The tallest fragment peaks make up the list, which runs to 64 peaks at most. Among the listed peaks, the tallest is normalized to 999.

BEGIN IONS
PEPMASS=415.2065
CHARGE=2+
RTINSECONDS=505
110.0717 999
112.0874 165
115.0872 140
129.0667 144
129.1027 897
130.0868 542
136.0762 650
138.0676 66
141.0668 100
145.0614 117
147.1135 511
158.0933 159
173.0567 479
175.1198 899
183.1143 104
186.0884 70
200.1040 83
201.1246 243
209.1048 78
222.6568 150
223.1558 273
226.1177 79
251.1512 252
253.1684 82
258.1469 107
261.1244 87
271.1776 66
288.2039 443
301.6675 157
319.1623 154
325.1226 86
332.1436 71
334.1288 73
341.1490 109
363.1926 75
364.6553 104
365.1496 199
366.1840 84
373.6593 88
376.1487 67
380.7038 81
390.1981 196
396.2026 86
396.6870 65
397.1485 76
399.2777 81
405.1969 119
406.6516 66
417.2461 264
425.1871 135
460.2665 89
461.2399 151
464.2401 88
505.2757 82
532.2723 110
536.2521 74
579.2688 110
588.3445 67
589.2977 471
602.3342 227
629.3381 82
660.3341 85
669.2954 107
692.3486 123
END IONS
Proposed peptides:
1. HLDTSEK (0.99)
PTMs: none
Molecular formula: C34H56N10O14
Monoisotopic mass: 828.3977 Da
Precursor mass error: +0.8 ppm
Cleavages seen: 5 of 6
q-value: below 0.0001
Order taken from the database: S5-E6
Labelled peaks: y(1) 147.1135, y(3) 363.1926, y(4) 464.2401, y(5) 579.2688, y(6) 692.3486, b(2) 251.1512, b(3) 366.1840, y(1)-H2O 129.1027, y(1)-NH3 130.0868, y(2)-H2O 258.1469, b(5)-H2O 536.2521, a(2) 223.1558, imm H 110.0717

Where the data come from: Enzyme: trypsin. MS2 fragmentation method: HCD.